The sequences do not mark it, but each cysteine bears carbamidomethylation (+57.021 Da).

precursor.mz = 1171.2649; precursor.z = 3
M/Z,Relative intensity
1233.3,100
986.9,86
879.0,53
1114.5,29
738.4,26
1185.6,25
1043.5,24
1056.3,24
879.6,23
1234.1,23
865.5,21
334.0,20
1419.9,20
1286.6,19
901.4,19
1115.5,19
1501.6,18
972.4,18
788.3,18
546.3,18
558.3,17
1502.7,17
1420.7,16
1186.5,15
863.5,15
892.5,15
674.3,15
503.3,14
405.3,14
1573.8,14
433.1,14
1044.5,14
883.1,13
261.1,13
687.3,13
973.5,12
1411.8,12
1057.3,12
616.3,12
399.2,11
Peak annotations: 261.1 (y_2) | 503.3 (y_4) | 616.3 (y_5) | 687.3 (y_6) | 788.3 (y_7) | 901.4 (y_8) | 972.4 (y_9) | 1043.5 (y_10) | 1114.5 (y_11) | 558.3 (y_11^2) | 1185.6 (y_12) | 1286.6 (y_13) | 892.5 (y_18^2) | 1419.9 (y_29^2) | 334.0 (b_3) | 433.1 (b_4) | 546.3 (b_5) | 674.3 (b_6) | 1501.6 (b_14) | 865.5 (b_17^2) | 1056.3 (b_21^2) | 883.1 (y_18-H2O^2) | 973.5 (y_9 isotope) | 1044.5 (y_10 isotope) | 1115.5 (y_11 isotope) | 1186.5 (y_12 isotope) | 1502.7 (b_14 isotope)
Rank 1: FADVLQPGNHGTTYGGNPIATNTAAAALTAIIENK (confident)
Mods: none
Calculated monoisotopic mass: 3510.7743 Da
Precursor mass error: -0.4 ppm
Neutral mass: 3510.773 Da
Residues the ladder does not order: F1-D3, P7-Y14, G15-N17, P18-T21, I32-E33, N34-K35

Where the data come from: Source organism: Filifactor alocis. The sample: material: cells; medium: fastidious anaerobe agar; time: 3 days; extract: tryptic digest (PreOmics iST). Proteolysis: trypsin. These are HCD spectra acquired on Orbitrap Fusion. Fragment masses are of low resolution, good to about 0.5 m/z.